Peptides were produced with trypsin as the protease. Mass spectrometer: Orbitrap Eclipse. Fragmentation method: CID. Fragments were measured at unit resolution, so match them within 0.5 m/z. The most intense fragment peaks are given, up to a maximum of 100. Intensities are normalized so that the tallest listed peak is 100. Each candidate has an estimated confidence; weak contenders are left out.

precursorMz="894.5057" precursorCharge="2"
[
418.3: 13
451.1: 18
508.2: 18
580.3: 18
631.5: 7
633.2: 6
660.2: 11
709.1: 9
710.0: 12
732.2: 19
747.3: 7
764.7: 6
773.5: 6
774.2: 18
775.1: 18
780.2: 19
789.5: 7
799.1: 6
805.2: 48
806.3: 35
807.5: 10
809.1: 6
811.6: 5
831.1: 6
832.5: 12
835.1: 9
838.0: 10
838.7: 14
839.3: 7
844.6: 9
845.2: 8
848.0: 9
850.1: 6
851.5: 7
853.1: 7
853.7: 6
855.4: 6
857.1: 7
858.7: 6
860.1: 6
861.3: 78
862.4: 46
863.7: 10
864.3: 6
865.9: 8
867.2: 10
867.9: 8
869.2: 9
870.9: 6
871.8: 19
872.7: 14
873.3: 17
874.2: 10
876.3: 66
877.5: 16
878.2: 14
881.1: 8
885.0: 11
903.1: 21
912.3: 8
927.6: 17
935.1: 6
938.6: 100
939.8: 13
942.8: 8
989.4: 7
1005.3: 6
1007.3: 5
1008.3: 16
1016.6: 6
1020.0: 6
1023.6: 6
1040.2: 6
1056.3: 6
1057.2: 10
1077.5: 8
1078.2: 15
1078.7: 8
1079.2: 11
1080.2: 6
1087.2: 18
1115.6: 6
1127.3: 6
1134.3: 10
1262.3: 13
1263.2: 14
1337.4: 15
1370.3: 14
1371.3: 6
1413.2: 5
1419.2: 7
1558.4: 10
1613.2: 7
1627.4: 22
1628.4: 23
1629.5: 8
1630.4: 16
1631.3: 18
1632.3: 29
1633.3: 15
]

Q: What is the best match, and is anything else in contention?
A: (+304.21)-LSNIEFAEEK(+304.21)
Confidence: confident, 99%
Close rivals: none close

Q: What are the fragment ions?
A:
ion	m/z
y1	451.1
y2	580.3
y3	709.1
y4	780.2
y6	1056.3
y9	1370.3
b1	418.3
b4	732.2
b5	861.3
b6	1008.3
b9	1337.4
b5 13C	862.4
y9 13C	1371.3

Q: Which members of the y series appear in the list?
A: y1, y2, y3, y4, y6 and y9.